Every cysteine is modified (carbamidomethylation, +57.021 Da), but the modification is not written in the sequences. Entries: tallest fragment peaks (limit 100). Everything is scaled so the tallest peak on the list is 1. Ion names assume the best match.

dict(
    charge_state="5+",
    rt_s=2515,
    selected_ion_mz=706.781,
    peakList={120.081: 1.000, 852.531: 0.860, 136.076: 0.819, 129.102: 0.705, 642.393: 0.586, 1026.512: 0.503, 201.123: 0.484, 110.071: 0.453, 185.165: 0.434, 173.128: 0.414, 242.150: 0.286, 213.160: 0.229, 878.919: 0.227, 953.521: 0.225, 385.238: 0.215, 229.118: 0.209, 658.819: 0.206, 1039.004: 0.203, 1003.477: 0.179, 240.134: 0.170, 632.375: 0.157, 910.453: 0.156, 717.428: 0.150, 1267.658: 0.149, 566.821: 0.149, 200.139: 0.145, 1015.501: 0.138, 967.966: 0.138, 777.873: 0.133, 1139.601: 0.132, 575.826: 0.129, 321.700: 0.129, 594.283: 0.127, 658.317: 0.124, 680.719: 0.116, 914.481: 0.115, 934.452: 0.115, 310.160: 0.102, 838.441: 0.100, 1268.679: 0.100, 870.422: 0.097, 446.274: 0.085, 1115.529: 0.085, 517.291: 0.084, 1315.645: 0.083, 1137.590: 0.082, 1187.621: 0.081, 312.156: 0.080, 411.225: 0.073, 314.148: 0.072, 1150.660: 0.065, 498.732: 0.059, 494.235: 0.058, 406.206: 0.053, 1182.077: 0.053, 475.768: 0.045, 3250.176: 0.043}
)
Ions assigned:
| m/z | ion |
|---|---|
| 406.21 | y4 |
| 594.28 | y6 |
| 494.24 | y10++ |
| 1115.53 | y11 |
| 1315.65 | y13 |
| 658.32 | y13++ |
| 878.92 | y17++ |
| 475.77 | b8++ |
| 1150.66 | b10 |
| 575.83 | b10++ |
| 632.38 | b11++ |
| 717.43 | b13++ |
| 777.87 | y15-NH3++ |
| 870.42 | y17-NH3++ |
| 934.45 | y18-NH3++ |
| 517.29 | b9-H2O++ |
| 566.82 | b10-H2O++ |
| 110.07 | imm H |
Proposed peptide: HEKLTLDLTVLLGVLQGQQQSLQQGAHSTGSSR (high)
Modified residues: none
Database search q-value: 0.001
Neutral mass: 3528.869 Da

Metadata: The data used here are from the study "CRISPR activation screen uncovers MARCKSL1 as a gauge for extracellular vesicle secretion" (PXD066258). Organism of origin: Homo sapiens. Peptides were produced with trypsin as the protease. Spectra were acquired by HCD fragmentation.